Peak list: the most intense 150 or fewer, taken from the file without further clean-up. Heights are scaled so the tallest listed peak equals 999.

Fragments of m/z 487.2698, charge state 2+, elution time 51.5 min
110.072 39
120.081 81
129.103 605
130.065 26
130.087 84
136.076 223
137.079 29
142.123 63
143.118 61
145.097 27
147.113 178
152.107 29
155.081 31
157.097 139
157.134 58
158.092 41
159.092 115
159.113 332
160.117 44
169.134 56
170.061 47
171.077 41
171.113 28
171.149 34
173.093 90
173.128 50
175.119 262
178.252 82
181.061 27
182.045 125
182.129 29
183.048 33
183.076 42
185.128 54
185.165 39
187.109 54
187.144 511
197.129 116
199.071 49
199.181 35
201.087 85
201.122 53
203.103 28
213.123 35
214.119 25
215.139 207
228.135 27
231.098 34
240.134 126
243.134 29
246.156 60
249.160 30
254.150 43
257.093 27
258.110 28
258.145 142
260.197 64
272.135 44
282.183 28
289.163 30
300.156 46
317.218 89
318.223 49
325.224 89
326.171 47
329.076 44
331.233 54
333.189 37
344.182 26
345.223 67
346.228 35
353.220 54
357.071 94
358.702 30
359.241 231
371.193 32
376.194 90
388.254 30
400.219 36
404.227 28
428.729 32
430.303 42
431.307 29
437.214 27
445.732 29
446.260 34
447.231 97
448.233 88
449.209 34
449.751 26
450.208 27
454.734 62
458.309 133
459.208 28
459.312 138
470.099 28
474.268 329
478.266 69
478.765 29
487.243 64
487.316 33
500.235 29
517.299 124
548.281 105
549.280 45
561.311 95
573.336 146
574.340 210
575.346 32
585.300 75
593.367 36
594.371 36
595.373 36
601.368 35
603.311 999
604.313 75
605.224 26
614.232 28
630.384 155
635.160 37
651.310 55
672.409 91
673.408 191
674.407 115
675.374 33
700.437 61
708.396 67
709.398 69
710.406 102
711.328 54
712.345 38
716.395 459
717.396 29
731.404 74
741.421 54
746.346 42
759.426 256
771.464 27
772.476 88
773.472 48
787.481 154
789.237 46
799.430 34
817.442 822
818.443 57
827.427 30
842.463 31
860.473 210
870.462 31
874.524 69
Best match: GVTLEDIAR (very strong, 99%)
Molecular formula: C41H72N12O15; Theoretical neutral mass: 972.5240 Da; Mass error: +1.1 ppm; Matched intensity: 35%; Bond coverage: 7 of 8; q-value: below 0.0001; Stretches of unproven order: G1-V2
Labelled peaks: a2+ 129.103, b2+ 157.097, y1-NH3+ 158.092, y1+ 175.119, b3-H2O+ 240.134, y2+ 246.156, b3+ 258.145, internal DIA 300.156, b4-H2O+ 353.220, y6++ 358.702, y3+ 359.241, y7-H2O++ 400.219, y8-H2O++ 449.751, internal TLED 459.208, y4+ 474.268, prec-H2O++ 478.266, prec-H2O++ iso1 478.765, y5-H2O+ 585.300, y5+ 603.311, y5+ iso1 604.313, y6+ 716.395, y6+ iso1 717.396, y7+ 817.442, y7+ iso1 818.443
Likely co-fragmented peptide: LTELADALK, charge 2, m/z 487.28; its peaks: y1+ 147.113, b2+ 215.139, y2+ 260.197, y3+ 331.233, b3+ 344.182, y4+ 446.260, y5+ 517.299, y6+ 630.384, y7+ 759.426, y8+ 860.473

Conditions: Species: Moorella thermoacetica ATCC 39073. Recorded for this sample: strain: ATCC 39073. Protease: trypsin. Acquired on Orbitrap Fusion Lumos with HCD.